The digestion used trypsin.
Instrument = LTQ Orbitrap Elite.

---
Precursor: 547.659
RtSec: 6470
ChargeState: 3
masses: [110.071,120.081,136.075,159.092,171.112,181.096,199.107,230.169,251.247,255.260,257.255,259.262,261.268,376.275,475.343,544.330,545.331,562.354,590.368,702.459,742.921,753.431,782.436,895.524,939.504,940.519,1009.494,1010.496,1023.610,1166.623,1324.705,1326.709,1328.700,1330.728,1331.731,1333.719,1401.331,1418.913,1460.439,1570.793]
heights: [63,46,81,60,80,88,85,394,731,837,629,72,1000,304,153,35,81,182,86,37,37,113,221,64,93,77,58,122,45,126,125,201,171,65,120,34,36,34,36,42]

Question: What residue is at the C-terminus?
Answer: Lysine, i.e. K.

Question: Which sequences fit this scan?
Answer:
  (tmt)-K(tmt)DWYDVK(tmt) (near certain, 99%)

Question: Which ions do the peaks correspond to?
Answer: tag ion 230.169, y1 376.275, y2 475.343, b5 1166.623, y4 753.431, y5 939.504, y3 590.368, imm Y 136.075, imm W 159.092, b2 702.459